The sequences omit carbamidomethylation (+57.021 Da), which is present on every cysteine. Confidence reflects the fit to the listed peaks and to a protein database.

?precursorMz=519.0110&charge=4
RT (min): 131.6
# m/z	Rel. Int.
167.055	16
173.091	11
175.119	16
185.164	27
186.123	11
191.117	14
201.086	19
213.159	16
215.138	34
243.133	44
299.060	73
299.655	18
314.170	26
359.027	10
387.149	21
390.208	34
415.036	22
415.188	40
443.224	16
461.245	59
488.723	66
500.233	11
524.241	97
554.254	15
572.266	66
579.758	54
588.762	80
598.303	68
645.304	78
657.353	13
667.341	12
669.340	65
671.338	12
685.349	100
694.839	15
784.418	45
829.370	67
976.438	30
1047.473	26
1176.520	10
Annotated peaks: 175.119 -> y1 +R | 390.208 -> y3 +SQ | 461.245 -> y4 +A | 598.303 -> y5 +H | 299.655 -> y5 2+ | 669.340 -> y6 +A | 829.370 -> y7 +C | 415.188 -> y7 2+ | 976.438 -> y8 +F | 488.723 -> y8 2+ | 1047.473 -> y9 +A | 524.241 -> y9 2+ | 1176.520 -> y10 +E | 588.762 -> y10 2+ | 645.304 -> y11 2+ +L | 694.839 -> y12 2+ +V | 186.123 -> b2 +GK | 443.224 -> b5 +DAA | 572.266 -> b6 +E | 685.349 -> b7 +I | 784.418 -> b8 +V | 579.758 -> y10-H2O 2+ | 554.254 -> b6-H2O | 667.341 -> b7-H2O | 657.353 -> a7 | 173.091 -> int AE-CO | 185.164 -> int IV-CO | 201.086 -> int AE | 213.159 -> int IV | 215.138 -> int EI-CO | 243.133 -> int EI | 314.170 -> int AEI | 387.149 -> int DAAE
Hits:
* GKDAAEIVLEAFCAHASQR 0.99
Modifications: only the fixed ones
Calculated monoisotopic mass: 2072.0109 Da
Precursor mass error: +1.9 ppm
Intensity explained: 89%
Bond coverage: 14 of 18
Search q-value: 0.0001
Taxon: Homo sapiens
Order not shown by the fragments: G1-K2, D3-A5, S17-Q18

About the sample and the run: Species in the dataset: Homo sapiens and Mus musculus. The protease here was trypsin. The mass spectrometer was Q Exactive.